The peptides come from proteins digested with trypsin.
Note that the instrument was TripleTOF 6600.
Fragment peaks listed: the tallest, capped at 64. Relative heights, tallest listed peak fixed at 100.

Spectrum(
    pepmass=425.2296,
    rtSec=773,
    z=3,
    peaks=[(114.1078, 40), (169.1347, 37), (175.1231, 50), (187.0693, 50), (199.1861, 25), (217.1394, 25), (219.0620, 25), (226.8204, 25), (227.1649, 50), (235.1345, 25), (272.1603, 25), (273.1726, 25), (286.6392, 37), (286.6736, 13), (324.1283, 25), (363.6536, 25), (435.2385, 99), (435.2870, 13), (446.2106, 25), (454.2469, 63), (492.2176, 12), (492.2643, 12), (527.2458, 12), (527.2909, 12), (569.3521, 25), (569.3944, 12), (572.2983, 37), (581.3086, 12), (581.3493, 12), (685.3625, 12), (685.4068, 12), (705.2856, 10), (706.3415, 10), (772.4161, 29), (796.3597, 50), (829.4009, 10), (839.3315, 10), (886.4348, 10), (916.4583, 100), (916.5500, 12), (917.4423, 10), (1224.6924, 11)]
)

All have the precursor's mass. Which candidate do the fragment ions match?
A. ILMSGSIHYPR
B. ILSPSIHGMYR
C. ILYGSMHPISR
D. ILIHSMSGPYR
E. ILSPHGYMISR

A fits best.

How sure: almost certain, 99%
Labelled peaks: y1 (175.1231) | y3 (435.2385) | y4 (572.2983) | y4(2+) (286.6392) | y5 (685.3625) | y6 (772.4161) | y7 (829.4009) | y8 (916.4583) | a2 (199.1861)